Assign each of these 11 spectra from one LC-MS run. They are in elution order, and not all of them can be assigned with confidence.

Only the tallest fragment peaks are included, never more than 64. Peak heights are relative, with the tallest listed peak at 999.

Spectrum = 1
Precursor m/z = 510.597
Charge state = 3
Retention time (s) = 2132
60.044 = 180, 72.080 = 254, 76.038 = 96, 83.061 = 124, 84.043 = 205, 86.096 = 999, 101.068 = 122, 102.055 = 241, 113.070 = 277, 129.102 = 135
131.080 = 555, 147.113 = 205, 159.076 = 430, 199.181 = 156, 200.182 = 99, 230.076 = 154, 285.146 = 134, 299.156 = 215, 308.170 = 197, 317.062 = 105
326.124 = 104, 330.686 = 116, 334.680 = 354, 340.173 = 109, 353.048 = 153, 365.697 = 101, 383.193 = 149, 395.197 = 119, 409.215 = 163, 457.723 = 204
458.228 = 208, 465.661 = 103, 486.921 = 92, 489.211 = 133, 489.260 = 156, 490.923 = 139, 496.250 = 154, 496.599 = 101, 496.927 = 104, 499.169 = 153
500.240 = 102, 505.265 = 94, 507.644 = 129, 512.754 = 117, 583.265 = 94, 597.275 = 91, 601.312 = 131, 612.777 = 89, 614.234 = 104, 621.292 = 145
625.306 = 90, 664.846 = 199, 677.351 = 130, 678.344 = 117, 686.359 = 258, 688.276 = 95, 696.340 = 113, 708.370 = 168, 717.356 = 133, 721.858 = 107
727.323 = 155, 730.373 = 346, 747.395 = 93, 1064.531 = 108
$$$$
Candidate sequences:
#1 ASLGHMVSSK[Carbamyl]DVQK: 90%
Protein: Proteasome subunit beta (psmB, I3R519)
Precursor neutral mass: 1528.769 Da
Assigned peaks:
60.044 → Imm-S
72.080 → Imm-V
84.043 → Imm-Q-NH3
86.096 → Imm-L/I
129.102 → y1-H2O
131.080 → a2
147.113 → y1
159.076 → b2
308.170 → internal-LGH
326.124 → internal-GHM
330.686 → y5 2+
365.697 → y6-NH3 2+
383.193 → b8-H2O 2+
489.260 → y4
512.754 → b10-NH3 2+
597.275 → b6
601.312 → y10 2+
621.292 → y11-NH3 2+
677.351 → y12-H2O 2+
678.344 → b7-H2O
686.359 → y12 2+
696.340 → b7
730.373 → y6-NH3
747.395 → y6
1064.531 → y9

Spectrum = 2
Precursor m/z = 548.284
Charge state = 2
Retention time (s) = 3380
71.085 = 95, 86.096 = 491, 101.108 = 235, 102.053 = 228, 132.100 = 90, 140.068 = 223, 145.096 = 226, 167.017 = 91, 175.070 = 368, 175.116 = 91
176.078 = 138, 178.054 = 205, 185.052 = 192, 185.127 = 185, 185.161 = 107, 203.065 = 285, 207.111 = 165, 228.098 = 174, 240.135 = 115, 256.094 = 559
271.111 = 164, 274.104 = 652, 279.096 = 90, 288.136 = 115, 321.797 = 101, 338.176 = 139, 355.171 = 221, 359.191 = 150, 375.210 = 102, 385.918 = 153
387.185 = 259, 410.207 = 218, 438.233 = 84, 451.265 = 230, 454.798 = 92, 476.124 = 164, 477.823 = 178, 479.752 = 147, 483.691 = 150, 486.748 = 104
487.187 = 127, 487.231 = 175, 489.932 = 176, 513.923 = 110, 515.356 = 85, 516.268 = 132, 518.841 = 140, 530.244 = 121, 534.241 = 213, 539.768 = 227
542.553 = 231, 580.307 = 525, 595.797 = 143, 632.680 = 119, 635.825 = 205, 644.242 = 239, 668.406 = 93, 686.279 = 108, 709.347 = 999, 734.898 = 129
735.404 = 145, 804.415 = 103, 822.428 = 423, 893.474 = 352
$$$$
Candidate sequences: unassigned
Precursor neutral mass: 1094.553 Da

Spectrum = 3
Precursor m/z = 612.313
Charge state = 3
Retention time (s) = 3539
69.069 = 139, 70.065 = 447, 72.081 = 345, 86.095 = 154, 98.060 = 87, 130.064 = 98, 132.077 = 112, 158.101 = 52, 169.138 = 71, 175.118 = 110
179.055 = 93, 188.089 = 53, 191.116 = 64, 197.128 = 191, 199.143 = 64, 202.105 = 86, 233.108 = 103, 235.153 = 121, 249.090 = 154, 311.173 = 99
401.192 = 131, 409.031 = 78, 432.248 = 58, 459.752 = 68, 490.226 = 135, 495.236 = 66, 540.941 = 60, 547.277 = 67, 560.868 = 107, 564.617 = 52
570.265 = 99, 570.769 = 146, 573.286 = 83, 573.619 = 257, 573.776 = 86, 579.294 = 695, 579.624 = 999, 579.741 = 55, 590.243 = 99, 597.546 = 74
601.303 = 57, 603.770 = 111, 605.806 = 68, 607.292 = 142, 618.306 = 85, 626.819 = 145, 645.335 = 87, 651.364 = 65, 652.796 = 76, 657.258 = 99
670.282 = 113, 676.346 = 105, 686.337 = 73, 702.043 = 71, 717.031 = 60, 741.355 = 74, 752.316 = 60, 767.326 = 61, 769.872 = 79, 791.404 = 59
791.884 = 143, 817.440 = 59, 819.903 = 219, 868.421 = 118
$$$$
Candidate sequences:
#1 VPGTEVIAGTVNQDGSLR plus a sodium ion in place of a proton (+21.982 Da), site not determined: 35%
#2 something unlisted: 65%
Precursor neutral mass: 1833.917 Da
Assigned peaks:
70.065 → Imm-P
72.081 → Imm-V
86.095 → Imm-L/I
175.118 → y1
197.128 → b2
432.248 → y4
570.265 → y11 2+
618.306 → y12-NH3 2+
626.819 → y12 2+
676.346 → y13 2+
791.404 → y15 2+
819.903 → y16 2+
868.421 → y17 2+

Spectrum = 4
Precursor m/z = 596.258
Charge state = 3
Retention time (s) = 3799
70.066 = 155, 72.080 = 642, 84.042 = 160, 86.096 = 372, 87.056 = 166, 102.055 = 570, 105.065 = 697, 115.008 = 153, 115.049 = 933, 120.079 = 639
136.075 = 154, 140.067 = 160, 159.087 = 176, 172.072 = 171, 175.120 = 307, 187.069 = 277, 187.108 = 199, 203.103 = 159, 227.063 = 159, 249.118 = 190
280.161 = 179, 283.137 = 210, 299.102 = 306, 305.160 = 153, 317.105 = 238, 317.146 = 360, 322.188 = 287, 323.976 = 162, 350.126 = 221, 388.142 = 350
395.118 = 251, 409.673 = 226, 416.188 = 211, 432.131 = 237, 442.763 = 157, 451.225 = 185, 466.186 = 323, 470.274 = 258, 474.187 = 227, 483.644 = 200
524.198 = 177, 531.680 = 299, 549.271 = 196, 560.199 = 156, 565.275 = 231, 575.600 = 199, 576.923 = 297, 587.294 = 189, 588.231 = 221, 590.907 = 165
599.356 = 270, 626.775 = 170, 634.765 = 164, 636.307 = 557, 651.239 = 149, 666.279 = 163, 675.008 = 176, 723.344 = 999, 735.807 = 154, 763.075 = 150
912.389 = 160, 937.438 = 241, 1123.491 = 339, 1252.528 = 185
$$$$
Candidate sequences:
#1 [Carbamyl]-ASDAFEGEDVSANEFR: 85%
#2 something unlisted: 15%
Protein: Poly(3-hydroxyalkanoate) polymerase subunit PhaE (phaE, I3R9Z3)
Precursor neutral mass: 1785.752 Da
Assigned peaks:
72.080 → Imm-V
87.056 → a1
102.055 → Imm-E
115.049 → b1
120.079 → Imm-F
175.120 → y1
187.069 → internal-DA
187.108 → internal-VS
283.137 → y4 2+
299.102 → b3-H2O
305.160 → y2-NH3
317.105 → b3
322.188 → y2
388.142 → b4
451.225 → y3
565.275 → y4
626.775 → y11 2+
636.307 → y5
723.344 → y6
937.438 → y8
1123.491 → y10
1252.528 → y11

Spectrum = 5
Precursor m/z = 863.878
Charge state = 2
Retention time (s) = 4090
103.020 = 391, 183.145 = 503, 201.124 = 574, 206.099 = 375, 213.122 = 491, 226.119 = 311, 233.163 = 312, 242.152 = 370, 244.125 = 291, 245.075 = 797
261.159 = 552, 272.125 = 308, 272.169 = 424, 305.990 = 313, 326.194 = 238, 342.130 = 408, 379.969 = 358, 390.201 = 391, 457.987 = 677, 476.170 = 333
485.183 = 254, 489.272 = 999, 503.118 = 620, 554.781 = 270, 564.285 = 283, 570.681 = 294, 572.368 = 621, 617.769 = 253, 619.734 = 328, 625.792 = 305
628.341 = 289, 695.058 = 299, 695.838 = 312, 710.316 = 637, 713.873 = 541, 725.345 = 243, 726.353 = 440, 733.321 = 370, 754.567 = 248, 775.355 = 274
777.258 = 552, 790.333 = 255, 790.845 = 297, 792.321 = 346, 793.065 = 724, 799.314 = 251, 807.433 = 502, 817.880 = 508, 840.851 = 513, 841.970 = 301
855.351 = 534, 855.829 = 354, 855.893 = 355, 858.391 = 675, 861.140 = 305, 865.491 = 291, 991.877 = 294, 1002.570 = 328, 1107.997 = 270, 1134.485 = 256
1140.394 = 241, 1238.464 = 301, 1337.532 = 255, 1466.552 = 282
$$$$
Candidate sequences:
#1 LFEVVDSGGWSEHNE and a sodium ion in place of a proton (+21.982 Da), position not fixed by the fragments: 30%
#2 something unlisted: 70%
Precursor neutral mass: 1725.741 Da
Assigned peaks:
233.163 → a2
245.075 → y2-NH3
261.159 → b2
390.201 → b3
489.272 → b4
619.734 → y11 2+
733.321 → b13 2+
790.333 → b14 2+
855.351 → parent-NH3 2+
1238.464 → y11
1337.532 → y12
1466.552 → y13

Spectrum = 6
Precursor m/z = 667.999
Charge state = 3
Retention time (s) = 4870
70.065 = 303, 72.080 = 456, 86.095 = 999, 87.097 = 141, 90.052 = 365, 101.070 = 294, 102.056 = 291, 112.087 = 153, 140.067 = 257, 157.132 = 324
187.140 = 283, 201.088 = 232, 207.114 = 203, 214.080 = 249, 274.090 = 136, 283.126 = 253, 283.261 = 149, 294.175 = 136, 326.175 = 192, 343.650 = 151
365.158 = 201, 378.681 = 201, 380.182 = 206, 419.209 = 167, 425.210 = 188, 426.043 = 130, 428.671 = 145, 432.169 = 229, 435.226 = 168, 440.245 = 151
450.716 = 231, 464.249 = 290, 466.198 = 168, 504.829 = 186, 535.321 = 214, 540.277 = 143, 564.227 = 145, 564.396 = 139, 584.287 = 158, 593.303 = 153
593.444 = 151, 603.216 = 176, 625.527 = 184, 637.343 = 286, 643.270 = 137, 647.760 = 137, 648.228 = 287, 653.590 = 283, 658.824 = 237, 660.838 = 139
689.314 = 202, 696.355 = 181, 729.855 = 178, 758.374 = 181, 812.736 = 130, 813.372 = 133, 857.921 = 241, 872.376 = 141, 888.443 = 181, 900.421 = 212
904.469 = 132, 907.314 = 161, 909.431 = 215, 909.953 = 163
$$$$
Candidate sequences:
#1 AESFEPDIIVSGYSAYPR at M+1: 30%
#2 something unlisted: 70%
Precursor neutral mass: 2000.975 Da (M+1 peak)
Assigned peaks:
70.065 → Imm-P
72.080 → Imm-V
86.095 → Imm-L/I
102.056 → Imm-E
112.087 → Imm-R-NH3
201.088 → b2
378.681 → y6 2+
435.226 → y3
450.716 → y8 2+
564.227 → b5
593.303 → y5
643.270 → b6-H2O
900.421 → y8

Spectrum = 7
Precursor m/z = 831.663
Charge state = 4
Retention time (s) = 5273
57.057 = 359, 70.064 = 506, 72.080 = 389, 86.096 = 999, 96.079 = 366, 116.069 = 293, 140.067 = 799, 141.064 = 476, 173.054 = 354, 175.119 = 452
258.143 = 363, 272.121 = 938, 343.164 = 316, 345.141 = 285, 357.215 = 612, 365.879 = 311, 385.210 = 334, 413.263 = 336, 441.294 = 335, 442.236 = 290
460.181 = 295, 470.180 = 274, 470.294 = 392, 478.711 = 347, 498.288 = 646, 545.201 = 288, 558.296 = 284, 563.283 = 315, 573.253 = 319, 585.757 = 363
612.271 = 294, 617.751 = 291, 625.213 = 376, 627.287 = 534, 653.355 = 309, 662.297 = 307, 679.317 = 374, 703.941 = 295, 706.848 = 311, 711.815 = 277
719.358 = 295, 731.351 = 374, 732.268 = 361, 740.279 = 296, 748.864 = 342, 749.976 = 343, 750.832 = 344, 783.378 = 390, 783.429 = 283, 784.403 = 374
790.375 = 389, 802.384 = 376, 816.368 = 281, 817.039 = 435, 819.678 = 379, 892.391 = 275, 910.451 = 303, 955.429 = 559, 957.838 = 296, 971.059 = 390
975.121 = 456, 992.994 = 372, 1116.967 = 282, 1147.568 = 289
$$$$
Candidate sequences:
#1 N[Deamidated]GVILATGGLGQVYDHTTNAVANTGDGVAM[Oxidation]AYR: 80%
#2 something unlisted: 20%
Precursor neutral mass: 3322.623 Da
Assigned peaks:
72.080 → Imm-V
86.096 → Imm-L/I
173.054 → b2
175.119 → y1
272.121 → b3
385.210 → b4
470.294 → a5
498.288 → b5
585.757 → y11 2+
612.271 → y12-H2O 2+
627.287 → y5
653.355 → b7-NH3
662.297 → y13-NH3 2+
783.378 → y7
784.403 → b9
790.375 → b16-NH3 2+
955.429 → y9

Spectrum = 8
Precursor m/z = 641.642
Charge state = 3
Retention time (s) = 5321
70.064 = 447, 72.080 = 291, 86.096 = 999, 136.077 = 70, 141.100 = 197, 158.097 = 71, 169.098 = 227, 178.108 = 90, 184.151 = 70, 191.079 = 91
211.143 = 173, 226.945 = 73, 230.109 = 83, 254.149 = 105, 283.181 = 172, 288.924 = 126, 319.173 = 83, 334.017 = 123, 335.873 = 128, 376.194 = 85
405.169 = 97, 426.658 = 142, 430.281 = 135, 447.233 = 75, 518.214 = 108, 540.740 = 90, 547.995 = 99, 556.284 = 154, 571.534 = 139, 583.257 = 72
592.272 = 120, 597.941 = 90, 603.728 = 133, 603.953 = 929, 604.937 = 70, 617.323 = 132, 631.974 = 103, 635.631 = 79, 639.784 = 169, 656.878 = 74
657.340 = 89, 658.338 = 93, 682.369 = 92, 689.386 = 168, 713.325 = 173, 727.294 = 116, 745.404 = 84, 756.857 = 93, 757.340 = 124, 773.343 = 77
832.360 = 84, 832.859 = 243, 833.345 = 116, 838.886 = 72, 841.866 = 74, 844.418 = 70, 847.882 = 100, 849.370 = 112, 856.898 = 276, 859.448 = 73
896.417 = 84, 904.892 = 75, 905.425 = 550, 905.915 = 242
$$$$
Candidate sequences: not identified
Precursor neutral mass: 1921.904 Da

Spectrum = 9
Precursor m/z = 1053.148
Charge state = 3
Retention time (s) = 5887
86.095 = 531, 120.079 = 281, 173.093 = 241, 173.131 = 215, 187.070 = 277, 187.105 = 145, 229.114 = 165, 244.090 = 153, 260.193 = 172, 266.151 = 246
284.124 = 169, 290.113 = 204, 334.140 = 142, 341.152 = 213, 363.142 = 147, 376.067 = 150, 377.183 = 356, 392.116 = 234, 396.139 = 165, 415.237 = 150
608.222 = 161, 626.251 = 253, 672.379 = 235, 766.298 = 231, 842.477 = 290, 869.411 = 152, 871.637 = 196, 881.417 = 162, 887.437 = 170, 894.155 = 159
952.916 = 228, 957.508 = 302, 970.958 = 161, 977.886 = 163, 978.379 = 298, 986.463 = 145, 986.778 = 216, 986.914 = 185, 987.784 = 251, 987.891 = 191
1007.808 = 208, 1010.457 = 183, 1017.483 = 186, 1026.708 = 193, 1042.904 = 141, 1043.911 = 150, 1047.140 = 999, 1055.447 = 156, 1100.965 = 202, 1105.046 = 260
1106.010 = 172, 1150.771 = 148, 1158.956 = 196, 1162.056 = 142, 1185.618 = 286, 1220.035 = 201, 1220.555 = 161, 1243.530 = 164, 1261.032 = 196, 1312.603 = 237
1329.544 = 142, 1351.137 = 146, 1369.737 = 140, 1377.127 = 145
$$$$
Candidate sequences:
#1 EAGFESVDDVQAASQSELAEVDGIGNALAAR with a calcium ion in place of two protons (+37.947 Da); the site is not settled: 40%
#2 something unlisted: 60%
Precursor neutral mass: 3156.422 Da
Assigned peaks:
86.095 → Imm-L/I
120.079 → Imm-F
173.093 → a2
334.140 → internal-GFE
672.379 → y7
842.477 → y9
957.508 → y10
1047.140 → parent-H2O 3+
1185.618 → y12
1312.603 → y26 2+
1369.737 → y14
1377.127 → y27 2+

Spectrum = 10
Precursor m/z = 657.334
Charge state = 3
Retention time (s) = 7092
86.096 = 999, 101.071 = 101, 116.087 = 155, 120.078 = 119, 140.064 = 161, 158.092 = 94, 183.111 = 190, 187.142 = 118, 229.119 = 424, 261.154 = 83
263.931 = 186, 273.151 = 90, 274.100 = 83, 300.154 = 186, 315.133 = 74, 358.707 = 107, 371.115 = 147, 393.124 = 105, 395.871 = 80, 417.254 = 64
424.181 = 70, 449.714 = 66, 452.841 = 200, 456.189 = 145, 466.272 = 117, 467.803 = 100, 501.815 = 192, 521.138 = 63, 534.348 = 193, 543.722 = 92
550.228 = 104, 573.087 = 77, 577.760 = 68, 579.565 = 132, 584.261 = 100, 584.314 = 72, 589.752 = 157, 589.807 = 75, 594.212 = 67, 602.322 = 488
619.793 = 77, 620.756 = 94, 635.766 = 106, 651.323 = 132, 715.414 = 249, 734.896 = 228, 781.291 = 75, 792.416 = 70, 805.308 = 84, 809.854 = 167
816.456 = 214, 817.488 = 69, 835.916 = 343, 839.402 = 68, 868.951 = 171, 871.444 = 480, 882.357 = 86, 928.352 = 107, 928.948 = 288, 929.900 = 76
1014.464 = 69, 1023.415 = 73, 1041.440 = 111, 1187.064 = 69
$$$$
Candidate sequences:
#1 LDASDAGEFLITLGEQLR with a sodium ion in place of a proton (+21.982 Da); the site is not settled: 90%
Precursor neutral mass: 1968.980 Da
Assigned peaks:
86.096 → Imm-L/I
101.071 → Imm-Q
120.078 → Imm-F
158.092 → y1-NH3
229.119 → b2
273.151 → y4 2+
274.100 → internal-DAS
300.154 → b3
584.314 → y5-H2O
602.322 → y5
651.323 → parent-H2O 3+
715.414 → y6
734.896 → y13 2+
781.291 → b8
792.416 → y14 2+
816.456 → y7
835.916 → y15 2+
871.444 → y16 2+
928.352 → b9
928.948 → y17 2+
1041.440 → b10

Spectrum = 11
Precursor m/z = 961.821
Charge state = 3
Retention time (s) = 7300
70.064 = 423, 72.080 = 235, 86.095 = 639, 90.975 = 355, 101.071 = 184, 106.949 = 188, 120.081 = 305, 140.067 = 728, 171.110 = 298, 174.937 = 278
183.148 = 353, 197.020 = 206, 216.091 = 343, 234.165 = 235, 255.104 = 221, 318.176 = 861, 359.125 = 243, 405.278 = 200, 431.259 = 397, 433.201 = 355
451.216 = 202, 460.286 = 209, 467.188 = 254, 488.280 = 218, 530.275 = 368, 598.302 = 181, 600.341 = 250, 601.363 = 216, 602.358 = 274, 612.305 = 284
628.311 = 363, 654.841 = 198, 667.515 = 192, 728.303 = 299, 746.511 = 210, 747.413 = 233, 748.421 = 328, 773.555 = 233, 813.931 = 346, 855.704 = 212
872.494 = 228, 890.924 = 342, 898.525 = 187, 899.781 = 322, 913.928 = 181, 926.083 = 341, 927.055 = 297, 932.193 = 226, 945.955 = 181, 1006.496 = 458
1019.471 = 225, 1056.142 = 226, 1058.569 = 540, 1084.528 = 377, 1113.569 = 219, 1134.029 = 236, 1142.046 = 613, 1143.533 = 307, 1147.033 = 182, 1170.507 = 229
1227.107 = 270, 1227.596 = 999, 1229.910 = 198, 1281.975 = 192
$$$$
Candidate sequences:
#1 VAFLGIDGVPYSLIDENPDVFPNLTR with a sodium ion in place of a proton (+21.982 Da); the site is not settled: 40%
#2 something unlisted: 60%
Precursor neutral mass: 2882.441 Da
Assigned peaks:
70.064 → Imm-P
72.080 → Imm-V
86.095 → Imm-L/I
120.081 → Imm-F
171.110 → b2
318.176 → b3
431.259 → b4
451.216 → internal-SLID[Cation:Na]
460.286 → a5
488.280 → b5
600.341 → y5
601.363 → b6
747.413 → y6
872.494 → b9
1006.496 → y17 2+
1058.569 → y9
1084.528 → y19 2+
1142.046 → y20 2+
1227.107 → y22 2+

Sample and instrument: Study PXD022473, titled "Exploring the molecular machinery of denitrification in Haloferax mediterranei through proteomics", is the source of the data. The analysed material came from Haloferax mediterranei ATCC 33500. Membrane pellet solubilised with Triton X-100, enriched by DEAE-Sepharose then Q-Sepharose; TCA precipitation, reduction, alkylation, trypsin in-solution digestion, C18 desalting; Agilent 1290 LC with AdvanceBio peptide mapping column, 6550 QTOF, positive ESI, Auto MS/MS top 20. Conditions of this sample: strain: R-4 (ATCC 33500); material: membrane fraction (detergent micelles); genotype: wild type; treatment: anaerobic with 50 mM nitrate (denitrifying); time: 6 days anaerobic incubation; medium: 20% salt water with 0.5% yeast extract; extract: Triton X-100 solubilised membrane proteins; method: reversed-phase peptide LC, positive ESI QTOF, Auto MS/MS. enzyme=trypsin. Fragmented using CID.